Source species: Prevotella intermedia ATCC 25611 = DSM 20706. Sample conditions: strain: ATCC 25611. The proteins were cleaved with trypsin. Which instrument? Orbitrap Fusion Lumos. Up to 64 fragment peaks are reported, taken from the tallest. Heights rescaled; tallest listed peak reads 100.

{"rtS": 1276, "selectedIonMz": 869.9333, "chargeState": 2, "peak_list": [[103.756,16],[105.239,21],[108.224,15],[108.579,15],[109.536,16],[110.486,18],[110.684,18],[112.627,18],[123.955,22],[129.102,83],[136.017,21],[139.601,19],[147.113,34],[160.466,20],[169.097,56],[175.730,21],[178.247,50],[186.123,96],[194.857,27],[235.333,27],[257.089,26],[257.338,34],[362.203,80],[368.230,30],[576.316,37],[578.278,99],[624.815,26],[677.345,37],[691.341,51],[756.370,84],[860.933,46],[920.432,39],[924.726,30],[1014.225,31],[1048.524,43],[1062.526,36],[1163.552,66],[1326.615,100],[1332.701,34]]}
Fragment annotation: y1-H2O 129.102 | y1 147.113 | y4 362.203 | b5 576.316 | y6 578.278 | b11 2+ 624.815 | y7 677.345 | b6 691.341 | y13 2+ 756.370 | p-H2O 2+ 860.933 | y9 920.432 | y10 1048.524 | b9 1062.526 | y11 1163.552 | y12 1326.615
Peptide candidates:
- GGIK(cam)YDKNEVSEGSAK | likely